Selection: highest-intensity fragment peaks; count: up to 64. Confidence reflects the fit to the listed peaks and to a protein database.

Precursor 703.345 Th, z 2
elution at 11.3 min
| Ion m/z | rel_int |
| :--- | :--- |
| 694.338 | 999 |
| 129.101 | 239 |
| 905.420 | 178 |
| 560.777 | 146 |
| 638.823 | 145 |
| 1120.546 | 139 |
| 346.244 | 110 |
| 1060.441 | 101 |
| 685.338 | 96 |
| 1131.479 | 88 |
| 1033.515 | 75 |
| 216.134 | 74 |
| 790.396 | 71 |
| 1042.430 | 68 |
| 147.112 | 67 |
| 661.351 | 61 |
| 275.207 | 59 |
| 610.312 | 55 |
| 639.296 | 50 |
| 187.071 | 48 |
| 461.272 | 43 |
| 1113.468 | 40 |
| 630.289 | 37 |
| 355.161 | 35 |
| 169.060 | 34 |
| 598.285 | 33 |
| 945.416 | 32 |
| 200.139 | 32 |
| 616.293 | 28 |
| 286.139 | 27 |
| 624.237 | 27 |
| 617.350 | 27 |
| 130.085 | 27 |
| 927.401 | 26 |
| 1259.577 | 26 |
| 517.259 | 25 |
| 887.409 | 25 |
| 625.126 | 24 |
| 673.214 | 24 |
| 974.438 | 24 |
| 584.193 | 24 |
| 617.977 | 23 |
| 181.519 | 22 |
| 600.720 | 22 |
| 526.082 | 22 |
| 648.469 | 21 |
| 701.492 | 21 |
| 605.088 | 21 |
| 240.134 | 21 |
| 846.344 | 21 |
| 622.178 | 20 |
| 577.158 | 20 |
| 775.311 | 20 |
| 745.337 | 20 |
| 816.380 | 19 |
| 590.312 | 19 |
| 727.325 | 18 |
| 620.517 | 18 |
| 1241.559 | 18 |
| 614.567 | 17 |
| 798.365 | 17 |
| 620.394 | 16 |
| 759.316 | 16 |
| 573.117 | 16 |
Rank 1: EGVSKDEAEDAKK [very strong, 99%]
PTMs: none | Elemental formula: C57H96N16O25 | Monoisotopic mass: 1404.6733 Da | Matched intensity: 84% | Organism: Pisum sativum | Measured neutral mass: 1404.675 Da
Peaks accounted for: y1-H2O at 129.101 | y1-NH3 at 130.085 | y1 at 147.112 | b2-H2O at 169.060 | b2 at 187.071 | internal-AK at 200.139 | internal-SK at 216.134 | y2 at 275.207 | b3 at 286.139 | y3 at 346.244 | b4-H2O at 355.161 | y4 at 461.272 | y9 2+ at 517.259 | y10 2+ at 560.777 | y5 at 590.312 | b6-H2O at 598.285 | y11 2+ at 610.312 | b6 at 616.293 | b12 2+ at 630.289 | y12 2+ at 638.823 | y6 at 661.351 | precursor-H2O 2+ at 694.338 | b7-H2O at 727.325 | b7 at 745.337 | y7 at 790.396 | b8-H2O at 798.365 | b8 at 816.380 | y8-H2O at 887.409 | y8 at 905.420 | b9-H2O at 927.401 | b9 at 945.416 | y9 at 1033.515 | b10-H2O at 1042.430 | b10 at 1060.441 | b11-H2O at 1113.468 | y10 at 1120.546 | b11 at 1131.479 | b12-H2O at 1241.559 | b12 at 1259.577

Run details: Sample source (organism): Lathyrus oleraceus. Sample conditions: material: chloroplast membrane fraction; extract: sucrose gradient membrane fraction, in-gel tryptic digest. Enzyme: trypsin. These spectra were measured on Orbitrap Eclipse.